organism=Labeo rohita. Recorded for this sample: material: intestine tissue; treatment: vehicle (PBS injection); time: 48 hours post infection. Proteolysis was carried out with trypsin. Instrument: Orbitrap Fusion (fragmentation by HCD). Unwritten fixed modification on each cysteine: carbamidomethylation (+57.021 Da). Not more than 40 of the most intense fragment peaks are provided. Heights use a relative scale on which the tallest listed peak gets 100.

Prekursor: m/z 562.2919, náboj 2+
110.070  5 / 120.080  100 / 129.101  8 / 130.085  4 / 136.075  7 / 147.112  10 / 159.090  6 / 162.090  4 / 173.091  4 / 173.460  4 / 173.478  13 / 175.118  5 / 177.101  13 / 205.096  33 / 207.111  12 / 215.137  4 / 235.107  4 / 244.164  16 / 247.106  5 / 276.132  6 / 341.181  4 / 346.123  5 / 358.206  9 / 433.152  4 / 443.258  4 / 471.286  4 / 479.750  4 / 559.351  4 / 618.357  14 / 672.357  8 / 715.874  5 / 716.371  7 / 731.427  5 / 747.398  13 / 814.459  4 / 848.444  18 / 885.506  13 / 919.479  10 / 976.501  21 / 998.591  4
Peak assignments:
m/z 147.11: y1
m/z 244.16: y2
m/z 358.21: y3
m/z 471.29: y4
m/z 618.36: y5
m/z 747.40: y6
m/z 848.44: y7
m/z 919.48: y8
m/z 976.50: y9
m/z 205.10: b2
m/z 276.13: b3
m/z 129.10: y1-H2O
m/z 130.09: y1-NH3
m/z 341.18: y3-NH3
m/z 479.75: y9-H2O^2
m/z 177.10: a2
m/z 173.09: internal-AT
m/z 120.08: immonium F
Assignment: FGATEFLNPK (prob. 99%)
Formula: C53H78N12O15
Theoretical neutral mass: 1122.5710 Da
Mass error: -1.5 ppm
Explained intensity: 69%
Bond coverage: 9 of 9
Protein match: S-(hydroxymethyl)glutathione dehydrogenase (ROHU_005551, A0A498MXR4)